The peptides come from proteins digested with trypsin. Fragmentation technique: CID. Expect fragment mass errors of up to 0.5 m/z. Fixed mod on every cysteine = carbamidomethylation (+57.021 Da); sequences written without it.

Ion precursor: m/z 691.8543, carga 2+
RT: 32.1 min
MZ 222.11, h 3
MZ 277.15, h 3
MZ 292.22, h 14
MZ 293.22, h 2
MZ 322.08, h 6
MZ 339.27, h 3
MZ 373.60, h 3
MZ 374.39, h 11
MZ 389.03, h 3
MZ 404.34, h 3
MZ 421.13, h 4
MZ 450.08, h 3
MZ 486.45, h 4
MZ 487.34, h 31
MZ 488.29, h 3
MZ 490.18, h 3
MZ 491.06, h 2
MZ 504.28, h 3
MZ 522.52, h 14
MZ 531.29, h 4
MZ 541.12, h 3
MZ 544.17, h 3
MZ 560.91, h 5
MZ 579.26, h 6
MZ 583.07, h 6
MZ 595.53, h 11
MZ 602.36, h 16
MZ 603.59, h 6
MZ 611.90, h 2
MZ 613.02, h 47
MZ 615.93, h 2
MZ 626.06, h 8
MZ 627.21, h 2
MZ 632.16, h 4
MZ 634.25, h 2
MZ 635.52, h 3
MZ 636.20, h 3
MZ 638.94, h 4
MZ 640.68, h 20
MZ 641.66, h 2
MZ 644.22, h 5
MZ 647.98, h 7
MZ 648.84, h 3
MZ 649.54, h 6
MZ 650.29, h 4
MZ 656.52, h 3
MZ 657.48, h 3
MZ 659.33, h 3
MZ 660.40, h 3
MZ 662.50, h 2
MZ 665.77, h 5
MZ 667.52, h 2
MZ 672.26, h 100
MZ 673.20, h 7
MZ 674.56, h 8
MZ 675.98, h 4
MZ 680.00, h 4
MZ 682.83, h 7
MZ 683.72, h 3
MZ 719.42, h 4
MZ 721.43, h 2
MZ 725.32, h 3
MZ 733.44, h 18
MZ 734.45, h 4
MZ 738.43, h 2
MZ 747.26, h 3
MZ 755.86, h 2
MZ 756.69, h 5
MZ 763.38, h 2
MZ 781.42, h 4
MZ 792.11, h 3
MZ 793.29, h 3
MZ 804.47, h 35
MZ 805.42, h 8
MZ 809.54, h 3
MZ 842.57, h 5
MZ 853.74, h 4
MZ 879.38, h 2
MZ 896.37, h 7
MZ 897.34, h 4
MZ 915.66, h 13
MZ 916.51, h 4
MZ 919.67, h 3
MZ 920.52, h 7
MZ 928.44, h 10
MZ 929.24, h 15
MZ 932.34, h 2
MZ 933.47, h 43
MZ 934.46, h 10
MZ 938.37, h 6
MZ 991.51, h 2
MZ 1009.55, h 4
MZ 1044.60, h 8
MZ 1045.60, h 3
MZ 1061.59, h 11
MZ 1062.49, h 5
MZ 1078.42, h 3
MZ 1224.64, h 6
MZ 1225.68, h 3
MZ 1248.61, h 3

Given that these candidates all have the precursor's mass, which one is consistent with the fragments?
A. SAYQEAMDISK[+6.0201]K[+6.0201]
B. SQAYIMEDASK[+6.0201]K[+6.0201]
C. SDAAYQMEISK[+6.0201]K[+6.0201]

Answer: A
Matched b and y ions per candidate: 19 for A, 7 for B and 8 for C.

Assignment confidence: 0.99
Fragment matches: 322.08: b3 | 374.39: y3 | 487.34: y4 | 488.29: y4 isotope | 522.52: y9-H2O^2+ | 579.26: b5 | 602.36: y5 | 613.02: y10^2+ | 650.29: b6 | 733.44: y6 | 734.45: y6 isotope | 763.38: b7-H2O | 781.42: b7 | 804.47: y7 | 805.42: y7 isotope | 879.38: b8-NH3 | 896.37: b8 | 897.34: b8 isotope | 933.47: y8 | 934.46: y8 isotope | 991.51: b9-H2O | 1009.55: b9 | 1061.59: y9 | 1062.49: y9 isotope | 1078.42: b10-H2O | 1224.64: y10 | 1225.68: y10 isotope